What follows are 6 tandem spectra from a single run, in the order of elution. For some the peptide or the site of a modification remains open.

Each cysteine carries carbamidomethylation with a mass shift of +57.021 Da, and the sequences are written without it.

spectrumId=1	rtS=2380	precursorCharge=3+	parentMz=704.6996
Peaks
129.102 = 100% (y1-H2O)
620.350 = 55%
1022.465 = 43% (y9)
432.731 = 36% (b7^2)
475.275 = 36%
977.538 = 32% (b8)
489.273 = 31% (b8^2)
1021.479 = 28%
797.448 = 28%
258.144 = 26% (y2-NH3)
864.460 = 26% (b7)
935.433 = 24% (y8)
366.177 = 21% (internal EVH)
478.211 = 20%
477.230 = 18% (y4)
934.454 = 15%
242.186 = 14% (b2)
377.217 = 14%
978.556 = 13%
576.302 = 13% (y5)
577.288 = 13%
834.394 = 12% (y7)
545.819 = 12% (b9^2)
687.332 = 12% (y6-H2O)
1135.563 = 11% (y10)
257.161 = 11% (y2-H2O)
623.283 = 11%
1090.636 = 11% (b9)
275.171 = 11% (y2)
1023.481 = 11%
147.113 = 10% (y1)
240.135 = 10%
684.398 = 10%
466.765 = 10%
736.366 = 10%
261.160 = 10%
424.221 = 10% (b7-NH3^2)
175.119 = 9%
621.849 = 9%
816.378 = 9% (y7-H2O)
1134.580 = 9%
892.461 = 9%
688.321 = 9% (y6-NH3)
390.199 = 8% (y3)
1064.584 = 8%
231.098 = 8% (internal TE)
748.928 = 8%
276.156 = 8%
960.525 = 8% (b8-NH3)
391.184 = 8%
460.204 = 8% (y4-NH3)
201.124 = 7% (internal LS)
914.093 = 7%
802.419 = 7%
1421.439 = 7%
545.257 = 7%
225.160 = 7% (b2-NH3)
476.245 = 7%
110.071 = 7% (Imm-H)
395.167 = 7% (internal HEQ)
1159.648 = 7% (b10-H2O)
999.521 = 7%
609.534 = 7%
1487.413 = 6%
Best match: LKEVHEQLLSTEQ(deam)VSDQK
Match confidence: 0.80
Not ruled out: LKEVHEQLLSTEQVSDQ(deam)K (0.15)

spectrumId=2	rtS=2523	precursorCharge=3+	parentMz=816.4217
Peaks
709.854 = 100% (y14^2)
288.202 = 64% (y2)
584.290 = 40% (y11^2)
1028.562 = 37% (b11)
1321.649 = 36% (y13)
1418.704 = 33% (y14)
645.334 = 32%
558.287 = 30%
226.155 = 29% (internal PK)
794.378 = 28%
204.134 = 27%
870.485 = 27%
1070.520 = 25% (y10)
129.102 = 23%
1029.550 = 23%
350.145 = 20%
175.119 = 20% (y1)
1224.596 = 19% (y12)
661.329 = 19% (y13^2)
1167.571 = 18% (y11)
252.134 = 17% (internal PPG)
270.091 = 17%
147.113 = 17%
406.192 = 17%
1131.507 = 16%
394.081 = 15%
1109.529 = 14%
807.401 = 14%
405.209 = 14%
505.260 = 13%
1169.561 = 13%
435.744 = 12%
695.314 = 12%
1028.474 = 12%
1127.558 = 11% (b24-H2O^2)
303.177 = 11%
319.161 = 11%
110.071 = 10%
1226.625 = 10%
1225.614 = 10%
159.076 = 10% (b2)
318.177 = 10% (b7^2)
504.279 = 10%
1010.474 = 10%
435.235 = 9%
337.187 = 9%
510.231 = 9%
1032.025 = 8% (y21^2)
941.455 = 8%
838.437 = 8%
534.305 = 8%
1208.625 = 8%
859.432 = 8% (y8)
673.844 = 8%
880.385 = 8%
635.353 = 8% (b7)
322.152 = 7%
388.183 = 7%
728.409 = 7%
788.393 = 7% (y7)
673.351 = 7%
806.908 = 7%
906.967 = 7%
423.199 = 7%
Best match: GTPKPPGPPAQPPGPPNASSNPDLR selected as M+1
Match confidence: 0.90
Mods: none
Share of listed intensity explained: 47%
Order not shown by the fragments: G1-T2, P3-K4, P5-G7, P8-Q11, P16-N17, S19-D23

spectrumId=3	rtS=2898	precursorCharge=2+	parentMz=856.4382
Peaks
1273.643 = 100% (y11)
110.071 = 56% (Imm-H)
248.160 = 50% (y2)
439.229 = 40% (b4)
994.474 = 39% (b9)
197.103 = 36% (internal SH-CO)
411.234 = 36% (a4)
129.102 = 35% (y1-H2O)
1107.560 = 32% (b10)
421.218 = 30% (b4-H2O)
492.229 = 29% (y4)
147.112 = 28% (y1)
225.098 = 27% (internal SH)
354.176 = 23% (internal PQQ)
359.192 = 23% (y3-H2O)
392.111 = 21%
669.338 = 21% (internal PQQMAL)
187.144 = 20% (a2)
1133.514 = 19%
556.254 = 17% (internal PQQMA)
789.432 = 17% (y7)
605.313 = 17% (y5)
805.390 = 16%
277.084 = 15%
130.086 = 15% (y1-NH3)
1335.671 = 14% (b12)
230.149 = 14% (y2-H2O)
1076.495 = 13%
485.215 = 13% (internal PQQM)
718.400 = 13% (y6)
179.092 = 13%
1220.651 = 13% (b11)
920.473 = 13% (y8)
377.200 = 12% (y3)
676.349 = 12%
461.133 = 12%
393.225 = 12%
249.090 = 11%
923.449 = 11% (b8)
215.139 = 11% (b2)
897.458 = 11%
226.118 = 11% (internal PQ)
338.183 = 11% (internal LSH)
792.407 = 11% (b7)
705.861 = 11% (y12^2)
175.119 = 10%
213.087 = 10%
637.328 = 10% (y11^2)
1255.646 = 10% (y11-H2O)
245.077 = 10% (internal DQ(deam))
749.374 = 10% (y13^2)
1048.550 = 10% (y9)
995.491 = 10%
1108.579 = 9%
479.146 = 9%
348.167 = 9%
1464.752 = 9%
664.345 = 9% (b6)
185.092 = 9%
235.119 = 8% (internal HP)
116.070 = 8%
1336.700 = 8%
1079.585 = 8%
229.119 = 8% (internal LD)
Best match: TLSHPQQMALLDQ(deam)TK
Match confidence: 0.99
Mods: deamidation on Q13
Share of listed intensity explained: 78%
Order not shown by the fragments: T1-L2, P5-Q6

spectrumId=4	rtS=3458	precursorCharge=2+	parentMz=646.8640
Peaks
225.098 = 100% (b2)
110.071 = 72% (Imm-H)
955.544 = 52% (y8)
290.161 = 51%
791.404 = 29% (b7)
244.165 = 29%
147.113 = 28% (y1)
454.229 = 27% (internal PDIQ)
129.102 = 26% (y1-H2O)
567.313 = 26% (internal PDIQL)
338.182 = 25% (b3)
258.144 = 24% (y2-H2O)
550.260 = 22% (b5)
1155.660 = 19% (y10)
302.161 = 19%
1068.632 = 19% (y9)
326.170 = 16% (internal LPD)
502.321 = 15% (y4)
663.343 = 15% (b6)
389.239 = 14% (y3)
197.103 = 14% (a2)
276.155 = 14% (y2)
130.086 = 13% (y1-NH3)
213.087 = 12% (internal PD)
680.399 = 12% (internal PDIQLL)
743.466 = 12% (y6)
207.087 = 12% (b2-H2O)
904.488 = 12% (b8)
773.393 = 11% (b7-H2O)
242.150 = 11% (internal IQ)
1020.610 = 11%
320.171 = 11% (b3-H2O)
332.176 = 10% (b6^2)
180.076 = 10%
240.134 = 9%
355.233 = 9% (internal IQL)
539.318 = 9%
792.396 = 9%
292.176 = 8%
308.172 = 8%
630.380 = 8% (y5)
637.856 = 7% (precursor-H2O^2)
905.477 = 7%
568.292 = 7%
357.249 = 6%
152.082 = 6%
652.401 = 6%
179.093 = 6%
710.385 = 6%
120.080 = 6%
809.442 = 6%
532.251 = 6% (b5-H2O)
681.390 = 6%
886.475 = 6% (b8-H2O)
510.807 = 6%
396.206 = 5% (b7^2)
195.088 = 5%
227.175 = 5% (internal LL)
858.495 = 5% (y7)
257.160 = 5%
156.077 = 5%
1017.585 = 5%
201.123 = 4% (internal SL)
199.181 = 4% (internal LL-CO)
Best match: HSLPDIQLLQ(deam)K
Match confidence: 0.99
Mods: deamidation on Q10
Share of listed intensity explained: 74%
Order not shown by the fragments: none

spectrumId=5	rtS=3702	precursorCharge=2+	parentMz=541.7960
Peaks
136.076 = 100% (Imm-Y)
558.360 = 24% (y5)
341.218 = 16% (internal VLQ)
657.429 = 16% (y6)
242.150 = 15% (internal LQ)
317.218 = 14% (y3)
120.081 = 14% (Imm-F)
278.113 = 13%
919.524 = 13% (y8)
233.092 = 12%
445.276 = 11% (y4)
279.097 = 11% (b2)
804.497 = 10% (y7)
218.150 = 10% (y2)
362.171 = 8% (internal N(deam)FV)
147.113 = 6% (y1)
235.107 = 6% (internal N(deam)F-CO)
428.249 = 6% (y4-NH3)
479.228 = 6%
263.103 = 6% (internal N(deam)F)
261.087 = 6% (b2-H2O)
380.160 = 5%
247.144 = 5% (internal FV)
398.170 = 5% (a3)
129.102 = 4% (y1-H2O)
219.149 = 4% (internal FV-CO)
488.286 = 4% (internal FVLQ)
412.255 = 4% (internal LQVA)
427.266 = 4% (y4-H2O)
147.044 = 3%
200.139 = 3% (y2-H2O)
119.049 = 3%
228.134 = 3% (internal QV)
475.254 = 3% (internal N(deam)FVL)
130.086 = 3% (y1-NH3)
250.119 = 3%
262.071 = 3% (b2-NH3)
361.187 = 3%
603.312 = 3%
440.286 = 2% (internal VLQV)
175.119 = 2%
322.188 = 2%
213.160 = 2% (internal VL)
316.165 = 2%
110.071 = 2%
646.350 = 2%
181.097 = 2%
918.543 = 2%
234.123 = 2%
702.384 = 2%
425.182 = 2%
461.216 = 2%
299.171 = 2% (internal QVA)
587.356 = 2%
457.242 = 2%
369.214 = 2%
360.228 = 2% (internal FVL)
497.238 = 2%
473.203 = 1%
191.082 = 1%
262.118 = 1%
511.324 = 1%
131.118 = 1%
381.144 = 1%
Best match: YN(deam)FVLQVAK
Match confidence: 0.95
Mods: deamidation on N2
Share of listed intensity explained: 79%
Order not shown by the fragments: none

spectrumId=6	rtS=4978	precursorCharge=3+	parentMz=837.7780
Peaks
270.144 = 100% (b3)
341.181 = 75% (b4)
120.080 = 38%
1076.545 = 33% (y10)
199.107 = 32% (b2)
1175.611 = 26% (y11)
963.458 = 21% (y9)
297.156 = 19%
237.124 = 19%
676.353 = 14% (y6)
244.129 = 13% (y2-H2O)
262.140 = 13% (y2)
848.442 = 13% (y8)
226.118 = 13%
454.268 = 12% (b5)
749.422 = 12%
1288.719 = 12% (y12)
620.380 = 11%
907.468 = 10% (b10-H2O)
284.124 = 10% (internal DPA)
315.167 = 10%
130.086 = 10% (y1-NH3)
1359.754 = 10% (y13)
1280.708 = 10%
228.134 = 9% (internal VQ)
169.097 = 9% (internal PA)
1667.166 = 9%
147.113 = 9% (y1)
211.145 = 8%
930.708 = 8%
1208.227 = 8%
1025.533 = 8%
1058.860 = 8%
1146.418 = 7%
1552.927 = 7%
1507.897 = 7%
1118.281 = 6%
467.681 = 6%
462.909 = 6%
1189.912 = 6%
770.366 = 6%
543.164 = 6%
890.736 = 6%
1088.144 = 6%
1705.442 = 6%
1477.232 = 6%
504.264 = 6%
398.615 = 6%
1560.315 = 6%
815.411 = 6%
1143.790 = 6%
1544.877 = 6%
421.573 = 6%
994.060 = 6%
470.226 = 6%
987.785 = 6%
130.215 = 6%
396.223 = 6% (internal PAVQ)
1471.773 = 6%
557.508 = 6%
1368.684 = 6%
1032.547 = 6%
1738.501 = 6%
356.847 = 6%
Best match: (ac)-GVAALTSDPAVQAIVLDTASDVLDK
Match confidence: 0.99
Mods: acetylation on the N-terminus
Share of listed intensity explained: 54%
Order not shown by the fragments: G1-V2, T6-Q12, T18-A19, S20-L23

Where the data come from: Species of origin: Homo sapiens. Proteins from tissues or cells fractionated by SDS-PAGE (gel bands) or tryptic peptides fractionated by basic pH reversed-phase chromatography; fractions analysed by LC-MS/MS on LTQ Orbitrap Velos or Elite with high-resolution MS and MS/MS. Experimental condition: clinical group: histologically normal; time: adult; material: platelets; extract: SDS-PAGE gel protein fractionation; method: gel fractionation, LTQ Orbitrap Elite; fraction: 03. Digested with trypsin. How were the ions fragmented? By HCD.